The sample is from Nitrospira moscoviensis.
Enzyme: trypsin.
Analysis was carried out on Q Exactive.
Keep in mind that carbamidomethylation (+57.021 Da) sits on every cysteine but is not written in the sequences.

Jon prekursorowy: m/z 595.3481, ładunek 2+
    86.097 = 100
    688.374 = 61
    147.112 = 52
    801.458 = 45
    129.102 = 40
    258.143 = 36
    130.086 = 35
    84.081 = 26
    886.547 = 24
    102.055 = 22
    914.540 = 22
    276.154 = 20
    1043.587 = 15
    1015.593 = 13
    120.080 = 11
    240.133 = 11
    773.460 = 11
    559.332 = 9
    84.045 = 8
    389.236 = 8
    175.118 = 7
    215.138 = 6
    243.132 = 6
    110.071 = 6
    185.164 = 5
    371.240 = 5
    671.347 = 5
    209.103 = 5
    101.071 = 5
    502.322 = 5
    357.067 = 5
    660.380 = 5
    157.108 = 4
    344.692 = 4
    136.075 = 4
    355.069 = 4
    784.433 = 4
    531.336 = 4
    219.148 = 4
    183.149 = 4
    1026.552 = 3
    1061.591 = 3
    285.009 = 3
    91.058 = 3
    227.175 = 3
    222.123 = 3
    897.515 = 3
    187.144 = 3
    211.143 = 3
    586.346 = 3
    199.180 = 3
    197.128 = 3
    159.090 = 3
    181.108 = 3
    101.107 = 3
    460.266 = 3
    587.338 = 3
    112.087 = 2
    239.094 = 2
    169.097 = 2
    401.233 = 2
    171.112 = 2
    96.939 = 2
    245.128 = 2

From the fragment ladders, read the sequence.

Precursor (2+) at m/z 595.3481: neutral mass 1188.682 Da.

The y series is read from the C-terminus and starts from water plus a proton (19.018):
y1 147.112: +128.094 = K
y2 276.154: +129.042 = E
y3 389.236: +113.082 = L/I
y4 502.322: +113.086 = L/I
MH+ minus the last y ion: 687.37 = a gap, not read here

b ladder, read from the N-terminal end, beginning with a proton (1.007):
b? 460.266: +459.259 = a gap, not read here
b? 559.332: +99.066 = V
b? 688.374: +129.042 = E
b? 801.458: +113.084 = L/I
b? 914.540: +113.082 = L/I
b? 1043.587: +129.047 = E
From the last b ion to the whole peptide (MH+, less water): 128.09 = K

That gives [459.259]VELLEK; these steps do not settle the rest. I and L are not distinguished.

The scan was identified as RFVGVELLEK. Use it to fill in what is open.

459.259 = RFVG (calculated 459.259)
Whole peptide: calculated 1188.687 Da, measured 1188.682.

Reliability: confident
Peak assignments: 86.097: Imm-L/I, 688.374: b6, 147.112: y1, 801.458: b7, 129.102: y1-H2O, 258.143: y2-H2O, 130.086: y1-NH3, 84.081: Imm-K-NH3, 886.547: a8, 102.055: Imm-E, 914.540: b8, 276.154: y2, 1043.587: b9, 1015.593: a9, 120.080: Imm-F, 773.460: a7, 559.332: b5, 84.045: Imm-E-H2O, 389.236: y3, 215.138: EL-CO internal, 243.132: EL internal, 671.347: b6-NH3, 502.322: y4, 660.380: a6, 344.692: b6^2, 784.433: b7-NH3, 531.336: a5, 1026.552: b9-NH3, 227.175: LL internal, 897.515: b8-NH3, 586.346: precursor-H2O^2, 199.180: LL-CO internal, 101.107: Imm-K, 460.266: b4, 112.087: Imm-R-NH3, 401.233: b7^2